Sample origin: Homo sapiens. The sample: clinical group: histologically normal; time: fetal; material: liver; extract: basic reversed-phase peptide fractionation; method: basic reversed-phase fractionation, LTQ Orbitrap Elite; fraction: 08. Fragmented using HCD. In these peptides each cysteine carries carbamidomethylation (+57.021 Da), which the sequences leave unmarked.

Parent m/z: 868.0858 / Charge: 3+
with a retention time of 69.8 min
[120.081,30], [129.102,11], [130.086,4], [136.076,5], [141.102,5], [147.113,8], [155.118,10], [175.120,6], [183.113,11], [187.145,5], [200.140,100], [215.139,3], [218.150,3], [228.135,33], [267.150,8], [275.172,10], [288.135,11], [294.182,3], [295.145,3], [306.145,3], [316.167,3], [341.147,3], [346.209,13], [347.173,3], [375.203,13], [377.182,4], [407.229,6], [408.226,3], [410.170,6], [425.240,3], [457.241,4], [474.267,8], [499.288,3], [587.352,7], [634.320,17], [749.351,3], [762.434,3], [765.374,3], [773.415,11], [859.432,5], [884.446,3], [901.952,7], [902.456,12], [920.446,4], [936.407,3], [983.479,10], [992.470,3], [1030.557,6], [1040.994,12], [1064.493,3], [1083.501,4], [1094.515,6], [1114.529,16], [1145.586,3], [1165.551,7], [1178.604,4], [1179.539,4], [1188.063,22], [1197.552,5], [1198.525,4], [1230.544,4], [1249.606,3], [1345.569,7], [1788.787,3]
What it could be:
1. NIFFDYSGRDLEDKEGEIQAGAK, 99%
Modifications: none
Molecular formula: C114H172N30O40
Error: +0.3 ppm
Protein match: Cytoplasmic dynein 1 intermediate chain 2 (DYNC1I2, Q13409)
Ions assigned:
120.08	imm F
129.10	y1-H2O
130.09	y1-NH3
136.08	imm Y
147.11	y1
200.14	a2
218.15	y2
228.14	b2
267.15	int(FF-CO)
275.17	y3
294.18	y6^2
295.15	int(FF)
346.21	y4
375.20	b3
408.23	int(IFF)
410.17	int(FFD)
457.24	y5-NH3
474.27	y5
587.35	y6
773.42	y8
884.45	y9-H2O
901.95	y17^2
902.46	y9
983.48	y18^2
1030.56	y10
1040.99	y19^2
1083.50	b9-NH3
1114.53	y20^2
1145.59	y11
1179.54	y21-NH3^2
1188.06	y21^2
1198.53	b10-NH3